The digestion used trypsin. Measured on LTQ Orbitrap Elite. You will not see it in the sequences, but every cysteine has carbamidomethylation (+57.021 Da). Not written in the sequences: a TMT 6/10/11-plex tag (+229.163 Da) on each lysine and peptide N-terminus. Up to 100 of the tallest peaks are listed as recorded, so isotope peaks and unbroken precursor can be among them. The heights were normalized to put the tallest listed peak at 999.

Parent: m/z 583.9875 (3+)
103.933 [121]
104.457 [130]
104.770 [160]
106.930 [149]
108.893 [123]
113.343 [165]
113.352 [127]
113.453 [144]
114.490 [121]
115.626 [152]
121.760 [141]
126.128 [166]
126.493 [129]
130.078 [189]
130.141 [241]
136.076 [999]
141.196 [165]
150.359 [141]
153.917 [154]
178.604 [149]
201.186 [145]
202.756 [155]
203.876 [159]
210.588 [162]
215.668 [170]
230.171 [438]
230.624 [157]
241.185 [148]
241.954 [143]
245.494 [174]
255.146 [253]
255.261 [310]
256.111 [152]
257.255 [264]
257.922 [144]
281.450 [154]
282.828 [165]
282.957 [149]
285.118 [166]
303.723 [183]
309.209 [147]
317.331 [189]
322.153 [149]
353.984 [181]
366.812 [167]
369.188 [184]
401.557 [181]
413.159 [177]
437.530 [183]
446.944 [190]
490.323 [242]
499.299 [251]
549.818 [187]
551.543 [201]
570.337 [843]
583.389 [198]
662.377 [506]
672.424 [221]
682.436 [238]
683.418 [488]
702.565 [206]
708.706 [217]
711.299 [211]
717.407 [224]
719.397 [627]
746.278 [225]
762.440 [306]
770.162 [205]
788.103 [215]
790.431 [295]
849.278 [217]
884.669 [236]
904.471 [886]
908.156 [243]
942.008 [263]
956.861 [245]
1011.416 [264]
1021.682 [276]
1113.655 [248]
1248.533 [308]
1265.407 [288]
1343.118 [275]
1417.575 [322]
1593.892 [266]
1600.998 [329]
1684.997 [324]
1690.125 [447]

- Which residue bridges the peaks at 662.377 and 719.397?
  Measured gap 57.020 versus residue mass 57.021: a match to glycine (G).

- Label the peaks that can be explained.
  499.299 -> y5; 570.337 -> y6; 683.418 -> y7; 490.323 -> b2; 662.377 -> b4; 719.397 -> b5; 790.431 -> b6; 904.471 -> b7; 255.146 -> y2-NH3; 369.188 -> y4-NH3; 762.440 -> a6; 136.076 -> Imm-Y; 230.171 -> intact tag; 126.128 -> reporter; 130.141 -> reporter

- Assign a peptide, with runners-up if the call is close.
  FLGDGANYIALGGPR
Match probability: 99%

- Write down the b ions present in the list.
  b2, b4, b5, b6 and b7.

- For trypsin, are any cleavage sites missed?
  Missed cleavages: none.

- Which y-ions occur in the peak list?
  y5, y6 and y7.

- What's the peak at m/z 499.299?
  m/z 499.299 is due to y5, that is, the last 5 residues (LGGPR), charge 1+.